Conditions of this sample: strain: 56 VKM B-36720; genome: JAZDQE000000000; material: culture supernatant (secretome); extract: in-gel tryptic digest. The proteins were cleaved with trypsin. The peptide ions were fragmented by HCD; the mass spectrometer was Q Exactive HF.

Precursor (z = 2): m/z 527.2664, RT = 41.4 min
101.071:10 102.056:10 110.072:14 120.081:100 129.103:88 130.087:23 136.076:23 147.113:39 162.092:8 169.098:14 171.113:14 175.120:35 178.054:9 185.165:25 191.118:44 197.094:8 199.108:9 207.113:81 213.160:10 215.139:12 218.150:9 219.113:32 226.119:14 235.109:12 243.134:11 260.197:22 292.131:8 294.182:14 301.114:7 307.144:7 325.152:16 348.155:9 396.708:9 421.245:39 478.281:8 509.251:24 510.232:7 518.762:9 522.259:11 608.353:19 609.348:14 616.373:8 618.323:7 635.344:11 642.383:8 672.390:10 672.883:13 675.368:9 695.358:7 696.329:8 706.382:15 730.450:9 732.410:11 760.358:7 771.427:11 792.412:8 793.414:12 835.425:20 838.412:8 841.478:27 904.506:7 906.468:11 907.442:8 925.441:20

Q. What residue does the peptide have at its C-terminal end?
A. That is lysine (K).

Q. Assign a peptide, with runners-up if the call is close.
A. FAEALEM[Oxidation]VK (fairly high, 90%)

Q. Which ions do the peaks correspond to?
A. 120.08 (imm F); 129.10 (y1-H2O); 191.12 (a2); 147.11 (y1); 219.11 (b2); 130.09 (y1-NH3); 835.43 (y7); 706.38 (y6); 635.34 (y5); 771.43 (y7-CH4SO); 522.26 (y4); 906.47 (y8); 102.06 (imm E); 348.16 (b3); 642.38 (y6-CH4SO); 618.32 (y5-NH3)

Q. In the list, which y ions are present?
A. y1, y4, y5, y6, y7 and y8.

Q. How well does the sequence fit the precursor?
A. theoretical_mz=527.2679; error=-2.8 ppm.

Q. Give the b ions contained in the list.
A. b2 and b3.